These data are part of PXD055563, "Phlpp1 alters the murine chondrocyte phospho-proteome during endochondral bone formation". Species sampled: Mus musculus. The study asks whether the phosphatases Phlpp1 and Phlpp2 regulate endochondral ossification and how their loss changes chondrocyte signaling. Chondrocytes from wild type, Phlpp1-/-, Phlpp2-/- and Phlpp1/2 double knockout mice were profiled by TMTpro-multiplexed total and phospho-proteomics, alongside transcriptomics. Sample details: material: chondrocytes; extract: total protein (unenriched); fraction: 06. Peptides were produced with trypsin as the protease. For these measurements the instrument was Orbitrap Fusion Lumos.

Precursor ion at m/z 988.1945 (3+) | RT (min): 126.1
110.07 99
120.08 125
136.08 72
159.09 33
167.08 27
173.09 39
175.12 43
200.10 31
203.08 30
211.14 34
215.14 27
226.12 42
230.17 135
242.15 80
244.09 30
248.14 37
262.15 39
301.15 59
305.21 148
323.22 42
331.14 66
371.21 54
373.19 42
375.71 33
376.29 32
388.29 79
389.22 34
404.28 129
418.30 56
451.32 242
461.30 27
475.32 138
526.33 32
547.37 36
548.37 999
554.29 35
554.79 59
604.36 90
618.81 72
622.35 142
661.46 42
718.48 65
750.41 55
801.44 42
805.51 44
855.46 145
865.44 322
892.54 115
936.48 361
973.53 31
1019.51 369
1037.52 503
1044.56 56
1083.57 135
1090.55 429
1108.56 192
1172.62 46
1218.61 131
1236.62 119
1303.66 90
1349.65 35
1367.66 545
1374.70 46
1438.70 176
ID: [+304.2071]-VAM[+15.9949]QDATAQMAMLQFISSGLPK[+304.2071] (99%)
Modified residues: a TMTpro tag on the N-terminus, oxidation on M3 and a TMTpro tag on K22
Chemical formula: C117[13C]14H218N28[15N]4O38S3
Theoretical neutral mass: 2961.5623 Da
Share of listed intensity explained: 83%
Bond coverage: 17 of 21
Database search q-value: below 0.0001
Protein: Aconitate hydratase, mitochondrial (Aco2, Q99KI0)
Protein positions: 96-117
Organism: Mus musculus
Neutral mass: 2961.562 Da
Order taken from the database: M12-I16
Fragment assignments: 451.32 is y(1) | 548.37 is y(2) | 661.46 is y(3) | 718.48 is y(4) | 805.51 is y(5) | 892.54 is y(6) | 404.28 is b(1) | 475.32 is b(2) | 622.35 is b(3) | 750.41 is b(4) | 865.44 is b(5) | 936.48 is b(6) | 1037.52 is b(7) | 1108.56 is b(8) | 1236.62 is b(9) | 1367.66 is b(10) | 1438.70 is b(11) | 855.46 is y(13)-NH3++ | 801.44 is b(5)-CH4SO | 973.53 is b(7)-CH4SO | 1019.51 is b(7)-H2O | 1044.56 is b(8)-CH4SO | 1090.55 is b(8)-H2O | 1172.62 is b(9)-CH4SO | 1218.61 is b(9)-H2O | 1303.66 is b(10)-CH4SO | 1349.65 is b(10)-H2O | 1374.70 is b(11)-CH4SO | 376.29 is a(1) | 173.09 is internal AT | 200.10 is internal AQ | 203.08 is internal MA | 211.14 is internal LP | 242.15 is internal LQ | 244.09 is internal QD | 301.15 is internal TAQ | 331.14 is internal AQM | 373.19 is internal MLQ | 389.22 is internal LQF | 120.08 is imm(F) | 305.21 is whole tag